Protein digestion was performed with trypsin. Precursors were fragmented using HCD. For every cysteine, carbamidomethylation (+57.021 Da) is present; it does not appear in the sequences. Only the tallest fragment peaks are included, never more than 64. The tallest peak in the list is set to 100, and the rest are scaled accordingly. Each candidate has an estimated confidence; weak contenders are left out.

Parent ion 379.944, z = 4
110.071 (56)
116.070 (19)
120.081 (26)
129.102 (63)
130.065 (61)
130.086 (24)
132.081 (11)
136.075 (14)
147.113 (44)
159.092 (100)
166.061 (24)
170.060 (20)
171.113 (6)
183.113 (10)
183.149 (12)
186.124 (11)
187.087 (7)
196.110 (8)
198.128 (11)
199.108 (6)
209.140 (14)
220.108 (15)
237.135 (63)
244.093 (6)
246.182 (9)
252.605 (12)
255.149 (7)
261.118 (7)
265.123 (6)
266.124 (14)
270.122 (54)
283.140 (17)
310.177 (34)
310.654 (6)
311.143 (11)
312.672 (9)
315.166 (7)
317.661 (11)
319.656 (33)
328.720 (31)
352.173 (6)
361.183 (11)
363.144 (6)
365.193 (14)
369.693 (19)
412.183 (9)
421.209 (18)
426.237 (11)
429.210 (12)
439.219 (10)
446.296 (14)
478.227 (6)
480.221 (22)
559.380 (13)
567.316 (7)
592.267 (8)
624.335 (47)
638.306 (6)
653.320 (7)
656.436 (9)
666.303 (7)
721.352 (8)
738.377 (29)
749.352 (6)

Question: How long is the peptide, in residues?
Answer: Peptide length = 12 residues.

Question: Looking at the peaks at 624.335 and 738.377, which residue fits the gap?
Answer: That is a gap of 114.042, so it matches asparagine (N) (residue mass 114.043).

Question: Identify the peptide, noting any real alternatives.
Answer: VHQDWLNGKEYK (confidence 0.99)

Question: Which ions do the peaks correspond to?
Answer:
m/z 159.092: immonium W
m/z 129.102: y1-H2O
m/z 237.135: b2
m/z 110.071: immonium H
m/z 624.335: y5
m/z 147.113: y1
m/z 310.177: y2
m/z 738.377: y6
m/z 130.086: y1-NH3
m/z 480.221: b4
m/z 369.693: y6(2+)
m/z 421.209: y3-H2O
m/z 136.075: immonium Y
m/z 365.193: b3
m/z 266.124: int(HQ)
m/z 209.140: a2
m/z 429.210: int(NGKE)
m/z 186.124: int(GK)
m/z 361.183: y6-NH3(2+)
m/z 426.237: y7(2+)
m/z 439.219: y3
m/z 312.672: y5(2+)
m/z 721.352: y6-NH3
m/z 666.303: b5
m/z 567.316: y4
m/z 315.166: int(GKE)
m/z 478.227: int(GKEY)
m/z 244.093: int(QD)
m/z 638.306: a5